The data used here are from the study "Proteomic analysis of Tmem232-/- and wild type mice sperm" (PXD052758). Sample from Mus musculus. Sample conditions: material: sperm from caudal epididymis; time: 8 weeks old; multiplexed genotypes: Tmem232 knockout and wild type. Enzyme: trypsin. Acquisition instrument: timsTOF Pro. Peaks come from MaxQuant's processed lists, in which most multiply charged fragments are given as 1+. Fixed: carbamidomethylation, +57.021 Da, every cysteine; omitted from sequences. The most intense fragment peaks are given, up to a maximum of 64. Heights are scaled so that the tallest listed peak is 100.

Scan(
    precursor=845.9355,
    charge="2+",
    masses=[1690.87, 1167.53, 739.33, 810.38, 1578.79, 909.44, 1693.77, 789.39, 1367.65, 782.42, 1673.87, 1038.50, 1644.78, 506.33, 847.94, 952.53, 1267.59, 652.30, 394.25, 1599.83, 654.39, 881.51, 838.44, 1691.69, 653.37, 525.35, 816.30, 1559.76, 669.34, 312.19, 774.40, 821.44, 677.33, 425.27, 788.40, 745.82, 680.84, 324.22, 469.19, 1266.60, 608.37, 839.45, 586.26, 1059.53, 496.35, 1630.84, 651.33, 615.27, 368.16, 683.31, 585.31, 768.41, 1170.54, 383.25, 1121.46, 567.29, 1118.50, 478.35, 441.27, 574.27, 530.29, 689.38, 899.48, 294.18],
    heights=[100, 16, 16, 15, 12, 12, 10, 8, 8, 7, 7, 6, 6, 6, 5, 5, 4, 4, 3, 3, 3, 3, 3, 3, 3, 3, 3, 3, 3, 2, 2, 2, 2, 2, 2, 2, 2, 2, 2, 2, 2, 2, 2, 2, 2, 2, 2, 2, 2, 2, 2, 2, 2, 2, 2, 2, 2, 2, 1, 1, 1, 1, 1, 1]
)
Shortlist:
1. LPLTVEEVASFGEGSR, almost certain
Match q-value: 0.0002
Source protein: FYVE and coiled-coil domain-containing protein 1 (Fyco1, Q8VDC1)
Residues: 1309-1324
Organism: Mus musculus
Neutral mass: 1689.856 Da
Stretches of unproven order: P2-L3, F11-R16
Identified fragments:
425.27 b4
506.33 b5-H2O
652.30 y6
669.34 int(PLTVEE)
739.33 y7
782.42 b7
789.39 y15^2
810.38 y8
881.51 b8
909.44 y9
952.53 b9
1038.50 y10
1167.53 y11
1266.60 y12
1367.65 y13
1559.76 y15-H2O
1690.87 prec